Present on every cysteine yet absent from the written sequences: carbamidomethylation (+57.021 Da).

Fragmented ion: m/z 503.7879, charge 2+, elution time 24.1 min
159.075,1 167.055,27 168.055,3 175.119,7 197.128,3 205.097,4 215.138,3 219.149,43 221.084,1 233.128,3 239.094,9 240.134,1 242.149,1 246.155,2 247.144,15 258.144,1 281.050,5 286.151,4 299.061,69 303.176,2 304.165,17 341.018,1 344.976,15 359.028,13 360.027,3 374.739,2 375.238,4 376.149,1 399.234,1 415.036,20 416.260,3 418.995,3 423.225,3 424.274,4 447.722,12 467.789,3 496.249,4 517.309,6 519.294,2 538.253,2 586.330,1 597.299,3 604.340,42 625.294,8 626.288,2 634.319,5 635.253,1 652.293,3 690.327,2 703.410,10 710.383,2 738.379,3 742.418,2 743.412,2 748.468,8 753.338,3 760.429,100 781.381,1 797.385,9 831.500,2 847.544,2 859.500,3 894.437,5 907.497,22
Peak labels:
- y1, 175.119
- y2, 303.176
- y3, 416.260
- y4, 517.309
- y5, 604.340
- y6, 703.410
- y7, 760.429
- y8, 907.497
- b2, 247.144
- b3, 304.165
- y3-NH3, 399.234
- y5-H2O, 586.330
- y7-H2O, 742.418
- b3-H2O, 286.151
- a2, 219.149
- int. TL-H2O, 197.128
- int. FG, 205.097
- int. TL, 215.138
- int. LQ, 242.149
First choice: VFGVSTLQR, 99%
PTMs: none
Elemental formula: C45H75N13O13
Monoisotopic mass: 1005.5607 Da
Precursor error: +0.5 ppm
Explained intensity: 51%
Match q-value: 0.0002
Neutral mass: 1005.561 Da
Residues the ladder does not order: none

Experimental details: The sample material stems from Nicotiana benthamiana. Digestion enzyme: trypsin. The fragmentation method was HCD, and the measurements were made on Q Exactive.